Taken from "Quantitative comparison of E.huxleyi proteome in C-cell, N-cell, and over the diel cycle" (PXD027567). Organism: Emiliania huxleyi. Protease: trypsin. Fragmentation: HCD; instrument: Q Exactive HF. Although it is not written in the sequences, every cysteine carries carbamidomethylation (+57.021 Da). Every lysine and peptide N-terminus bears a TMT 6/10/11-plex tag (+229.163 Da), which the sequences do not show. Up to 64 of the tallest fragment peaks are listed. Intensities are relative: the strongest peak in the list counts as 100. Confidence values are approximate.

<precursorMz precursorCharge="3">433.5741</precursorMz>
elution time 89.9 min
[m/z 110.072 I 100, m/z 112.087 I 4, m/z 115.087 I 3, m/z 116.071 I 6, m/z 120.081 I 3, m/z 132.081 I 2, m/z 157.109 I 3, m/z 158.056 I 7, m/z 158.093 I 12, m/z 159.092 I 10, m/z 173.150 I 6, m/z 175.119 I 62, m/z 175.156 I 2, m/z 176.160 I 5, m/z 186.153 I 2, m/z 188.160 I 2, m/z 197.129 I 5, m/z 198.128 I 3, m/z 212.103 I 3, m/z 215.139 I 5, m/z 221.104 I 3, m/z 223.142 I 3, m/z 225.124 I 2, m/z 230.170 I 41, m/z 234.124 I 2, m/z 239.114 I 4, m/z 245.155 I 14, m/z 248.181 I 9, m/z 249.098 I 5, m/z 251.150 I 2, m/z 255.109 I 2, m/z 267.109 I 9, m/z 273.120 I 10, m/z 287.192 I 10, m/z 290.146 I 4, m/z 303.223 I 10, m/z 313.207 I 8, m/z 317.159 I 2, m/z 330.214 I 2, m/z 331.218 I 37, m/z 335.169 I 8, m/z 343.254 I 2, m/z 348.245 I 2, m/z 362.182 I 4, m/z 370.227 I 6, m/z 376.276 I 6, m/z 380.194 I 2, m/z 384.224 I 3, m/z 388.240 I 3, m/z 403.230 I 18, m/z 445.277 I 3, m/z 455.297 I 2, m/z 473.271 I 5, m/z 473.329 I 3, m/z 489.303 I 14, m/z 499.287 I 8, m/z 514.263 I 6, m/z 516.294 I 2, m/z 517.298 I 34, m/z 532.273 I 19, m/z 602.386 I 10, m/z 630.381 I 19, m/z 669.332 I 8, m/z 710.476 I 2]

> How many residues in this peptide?
It contains 8 residues.

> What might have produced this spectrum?
TWLHEIDR (prob. 99%)

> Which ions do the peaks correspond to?
110.072: immonium H
112.087: immonium R-NH3
157.109: y1-H2O
158.093: y1-NH3
159.092: immonium W
175.119: y1
230.170: tag ion
239.114: int. HE-CO
249.098: int. HE-H2O
251.150: int. LH
267.109: int. HE
273.120: y2-NH3
290.146: y2
303.223: a1
331.218: b1
335.169: y5 2+
362.182: int. LHE-H2O
380.194: int. LHE
384.224: b4 2+
403.230: y3
489.303: a2
499.287: b2-H2O
514.263: y4-H2O
517.298: b2
532.273: y4
602.386: a3
630.381: b3
669.332: y5

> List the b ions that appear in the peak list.
b1, b2, b3 and b4.

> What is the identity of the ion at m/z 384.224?
The peak at m/z 384.224 is assigned to b4 2+, which represents the first 4 residues (TWLH), charge 2+.

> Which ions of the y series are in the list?
y1, y2, y3, y4 and y5.

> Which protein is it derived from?
Rab family GTPase (Rab1a-1, R1B3E1), residues 102 to 109 (other genes whose proteins hold it: 1).